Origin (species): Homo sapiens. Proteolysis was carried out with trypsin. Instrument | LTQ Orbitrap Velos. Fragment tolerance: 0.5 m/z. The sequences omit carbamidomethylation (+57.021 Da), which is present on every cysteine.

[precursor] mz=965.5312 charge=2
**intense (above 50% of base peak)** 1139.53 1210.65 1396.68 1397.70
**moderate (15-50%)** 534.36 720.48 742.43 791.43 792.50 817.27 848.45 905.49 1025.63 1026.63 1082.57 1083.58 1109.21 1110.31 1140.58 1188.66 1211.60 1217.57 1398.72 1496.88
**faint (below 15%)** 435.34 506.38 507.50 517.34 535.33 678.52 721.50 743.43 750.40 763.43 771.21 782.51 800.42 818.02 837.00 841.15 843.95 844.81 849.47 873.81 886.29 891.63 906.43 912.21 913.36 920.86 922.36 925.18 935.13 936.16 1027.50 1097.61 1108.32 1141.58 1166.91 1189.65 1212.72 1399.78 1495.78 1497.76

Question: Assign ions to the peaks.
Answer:
* 435.34 = b4
* 506.38 = a5
* 517.34 = y5
* 534.36 = b5
* 535.33 = b5 iso1
* 720.48 = b6
* 742.43 = y7
* 743.43 = y7 iso1
* 763.43 = a7
* 791.43 = b7
* 792.50 = b7 iso1
* 817.27 = y15(2+)
* 848.45 = b8
* 873.81 = y16(2+)
* 905.49 = b9
* 906.43 = b9 iso1
* 1025.63 = y9
* 1026.63 = y9 iso1
* 1082.57 = y10
* 1083.58 = y10 iso1
* 1139.53 = y11
* 1140.58 = y11 iso1
* 1188.66 = b11
* 1189.65 = b11 iso1
* 1210.65 = y12
* 1211.60 = y12 iso1
* 1396.68 = y13
* 1397.70 = y13 iso1
* 1495.78 = y14

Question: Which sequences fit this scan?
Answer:
#1 ALLHVWAGGPWPQGATLR [99%]

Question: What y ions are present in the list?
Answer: y5, y7, y9, y10, y11, y12, y13, y14, y15 and y16.

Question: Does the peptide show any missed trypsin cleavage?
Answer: Count: 0.

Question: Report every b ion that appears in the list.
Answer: b4, b5, b6, b7, b8, b9 and b11.